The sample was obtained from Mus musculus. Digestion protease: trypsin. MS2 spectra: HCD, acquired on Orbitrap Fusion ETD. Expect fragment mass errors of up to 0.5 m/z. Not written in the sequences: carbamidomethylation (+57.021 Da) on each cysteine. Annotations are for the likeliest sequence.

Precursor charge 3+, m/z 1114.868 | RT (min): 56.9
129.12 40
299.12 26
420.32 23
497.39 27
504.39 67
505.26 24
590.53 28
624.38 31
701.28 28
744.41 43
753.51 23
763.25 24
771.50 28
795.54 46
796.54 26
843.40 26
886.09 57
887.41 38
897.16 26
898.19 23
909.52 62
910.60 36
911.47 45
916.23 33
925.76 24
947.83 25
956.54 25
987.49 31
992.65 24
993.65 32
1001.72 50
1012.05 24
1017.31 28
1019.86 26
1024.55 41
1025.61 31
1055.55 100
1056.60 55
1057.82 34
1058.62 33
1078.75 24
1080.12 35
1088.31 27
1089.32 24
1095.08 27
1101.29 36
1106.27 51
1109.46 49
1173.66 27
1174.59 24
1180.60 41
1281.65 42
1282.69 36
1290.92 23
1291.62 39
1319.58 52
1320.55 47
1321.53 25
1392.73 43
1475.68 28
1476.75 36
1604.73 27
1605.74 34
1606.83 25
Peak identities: 504.39 (y4); 795.54 (y7); 909.52 (y8); 1024.55 (y9); 1180.60 (y11); 1281.65 (y12); 1019.86 (y18²⁺); 1291.62 (y23²⁺); 897.16 (y16-H2O²⁺); 299.12 (b2-H2O); 744.41 (b6-H2O); 129.12 (a1 or y1-H2O); 505.26 (y4 isotope); 796.54 (y7 isotope); 910.60 (y8 isotope); 1025.61 (y9 isotope); 1282.69 (y12 isotope)
Interpretation: (+43.01)-LCDKTTPTGWTLDQCIQTGVDNPGHPFIK
Confidence: long shot, 35%
Observed mass: 3341.582 Da